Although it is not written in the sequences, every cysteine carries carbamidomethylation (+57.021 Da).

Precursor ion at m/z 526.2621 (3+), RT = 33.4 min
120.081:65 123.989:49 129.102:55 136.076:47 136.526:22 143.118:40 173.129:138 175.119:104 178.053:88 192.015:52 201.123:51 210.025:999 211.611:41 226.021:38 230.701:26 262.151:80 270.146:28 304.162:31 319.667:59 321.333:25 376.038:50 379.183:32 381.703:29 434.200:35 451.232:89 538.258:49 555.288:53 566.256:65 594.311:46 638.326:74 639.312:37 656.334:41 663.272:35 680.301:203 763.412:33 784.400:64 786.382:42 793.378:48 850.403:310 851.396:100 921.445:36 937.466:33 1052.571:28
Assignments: y1 +R at 175.12 | y2 +E at 304.16 | y3 +F at 451.23 | y4 +D at 566.26 | y5 +N at 680.30 | y6 +L at 793.38 | y7 +G at 850.40 | y8 +A at 921.45 | b5 at 555.29 | b6 +T at 656.33 | b8 +AG at 784.40 | y3-NH3 at 434.20 | y5-NH3 at 663.27 | b5-NH3 at 538.26 | b6-H2O at 638.33 | b6-NH3 at 639.31 | b6-H2O²⁺ at 319.67 | Imm-F at 120.08
Top candidate: KNPTNTAGLNDFER - 0.99
Elemental formula: C66H105N21O24 | Theoretical neutral mass: 1575.7641 Da | Precursor mass error: +0.2 ppm | Share of listed intensity explained: 39% | Precursor neutral mass: 1575.764 Da | Order taken from the database: K1-N5

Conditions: Digest: trypsin. Instrument: Q Exactive, HCD.